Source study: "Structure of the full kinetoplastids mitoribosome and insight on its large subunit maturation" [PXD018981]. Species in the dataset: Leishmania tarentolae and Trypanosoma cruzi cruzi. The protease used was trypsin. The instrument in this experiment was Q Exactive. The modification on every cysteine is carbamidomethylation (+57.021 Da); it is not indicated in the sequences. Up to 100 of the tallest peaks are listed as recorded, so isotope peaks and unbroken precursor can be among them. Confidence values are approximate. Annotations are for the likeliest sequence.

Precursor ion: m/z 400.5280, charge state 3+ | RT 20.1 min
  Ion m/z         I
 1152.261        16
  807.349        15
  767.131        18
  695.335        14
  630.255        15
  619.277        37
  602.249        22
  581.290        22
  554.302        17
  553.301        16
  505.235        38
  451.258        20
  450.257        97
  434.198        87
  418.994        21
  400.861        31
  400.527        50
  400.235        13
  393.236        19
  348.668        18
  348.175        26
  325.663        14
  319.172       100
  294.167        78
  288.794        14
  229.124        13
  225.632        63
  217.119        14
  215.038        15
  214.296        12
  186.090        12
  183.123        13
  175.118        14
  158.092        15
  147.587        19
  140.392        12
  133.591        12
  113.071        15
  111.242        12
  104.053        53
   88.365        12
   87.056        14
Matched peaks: 87.056 is Imm-N; 104.053 is Imm-M; 147.587 is b2++; 158.092 is y1-NH3+; 175.118 is y1+; 217.119 is b4-NH3++; 225.632 is b4++; 294.167 is b2+; 319.172 is y3+; 348.175 is b6++; 393.236 is b3+; 400.527 is p+++; 400.861 is p+++ isotope; 434.198 is y4+; 450.257 is b4+; 451.258 is b4+ isotope; 505.235 is y5+; 553.301 is a5+; 581.290 is b5+; 602.249 is y6-NH3+; 619.277 is y6+; 695.335 is b6+; 807.349 is y8+
Best match: RHVGMNAN(+0.98)GSR (very strong)
Chemical formula: C46H78N20O16S
Precursor error: -0.3 ppm
Intensity explained: 76%
Bond coverage: 8 of 10
Precursor neutral mass: 1198.562 Da